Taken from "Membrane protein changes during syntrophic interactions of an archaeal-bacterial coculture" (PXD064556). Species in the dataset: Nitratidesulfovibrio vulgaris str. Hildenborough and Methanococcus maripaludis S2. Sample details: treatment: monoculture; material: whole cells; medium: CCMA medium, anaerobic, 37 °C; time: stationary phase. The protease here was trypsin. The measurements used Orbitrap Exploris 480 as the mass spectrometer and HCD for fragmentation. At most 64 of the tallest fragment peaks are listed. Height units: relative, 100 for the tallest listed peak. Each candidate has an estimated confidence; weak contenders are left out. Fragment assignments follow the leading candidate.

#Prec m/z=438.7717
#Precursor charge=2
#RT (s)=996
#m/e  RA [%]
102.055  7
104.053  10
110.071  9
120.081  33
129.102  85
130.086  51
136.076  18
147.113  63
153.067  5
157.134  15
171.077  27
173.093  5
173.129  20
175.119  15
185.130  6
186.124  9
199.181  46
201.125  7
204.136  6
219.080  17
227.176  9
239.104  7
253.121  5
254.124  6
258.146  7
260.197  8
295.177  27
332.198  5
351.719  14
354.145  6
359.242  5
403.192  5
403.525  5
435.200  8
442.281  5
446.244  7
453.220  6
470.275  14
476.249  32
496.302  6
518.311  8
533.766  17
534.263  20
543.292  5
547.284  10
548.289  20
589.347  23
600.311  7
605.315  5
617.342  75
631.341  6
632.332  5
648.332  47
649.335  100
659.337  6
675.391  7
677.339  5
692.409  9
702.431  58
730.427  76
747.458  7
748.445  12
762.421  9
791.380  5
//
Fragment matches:
102.055	immonium E
120.081	immonium F
129.102	y1-H2O
130.086	y1-NH3
147.113	y1
157.134	a2
185.130	b2
260.197	y2
442.281	a4
470.275	b4
589.347	a5
600.311	b5-NH3
617.342	b5
675.391	y5-NH3
692.409	y5
702.431	a6
730.427	b6
Sequence: AIREFLK, high
Modifications: none; Molecular formula: C41H69N11O10; Theoretical neutral mass: 875.5229 Da; Precursor mass error: +6.8 ppm; Explained intensity: 46%; Cleavages seen: 4 of 6; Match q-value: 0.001; From protein: Large ribosomal subunit protein eL31 (rpl31e, Q6M155); Residues: 30-36; Neutral mass: 875.529 Da; Residues the ladder does not order: A1-I2, R3-E4